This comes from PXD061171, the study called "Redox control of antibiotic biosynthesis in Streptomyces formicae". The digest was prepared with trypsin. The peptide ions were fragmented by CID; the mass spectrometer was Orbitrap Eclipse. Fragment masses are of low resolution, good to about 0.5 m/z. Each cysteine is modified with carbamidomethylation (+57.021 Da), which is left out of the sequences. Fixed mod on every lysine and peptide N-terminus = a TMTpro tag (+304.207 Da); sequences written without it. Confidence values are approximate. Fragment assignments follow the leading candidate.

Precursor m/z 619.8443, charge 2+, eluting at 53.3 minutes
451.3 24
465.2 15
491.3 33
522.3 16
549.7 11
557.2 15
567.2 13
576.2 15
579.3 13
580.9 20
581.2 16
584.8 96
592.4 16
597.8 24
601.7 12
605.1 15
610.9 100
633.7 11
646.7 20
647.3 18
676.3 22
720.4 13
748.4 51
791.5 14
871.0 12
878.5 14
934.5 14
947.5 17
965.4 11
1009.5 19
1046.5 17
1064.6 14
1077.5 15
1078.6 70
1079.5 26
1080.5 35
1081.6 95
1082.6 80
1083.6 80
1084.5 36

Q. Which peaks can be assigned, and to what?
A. 576.2 y6; 647.3 y7; 748.4 y8; 491.3 b1; 592.4 b2; 720.4 b4; 791.5 b5; 878.5 b6; 965.4 b7; 1064.6 b8; 947.5 b7-H2O; 1046.5 b8-H2O; 610.9 parent-H2O++

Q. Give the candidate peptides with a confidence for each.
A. WTAGASSVR, probability 0.99

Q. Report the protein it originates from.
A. Molybdenum transport system permease protein ModB (KY5_2511c, A0A291Q744), residues 263 to 271.

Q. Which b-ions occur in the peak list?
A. b1, b2, b4, b5, b6, b7 and b8.

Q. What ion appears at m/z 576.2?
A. At m/z 576.2: y6, corresponding to the last 6 residues (GASSVR), charge 1+.

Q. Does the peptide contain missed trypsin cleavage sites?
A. No, none.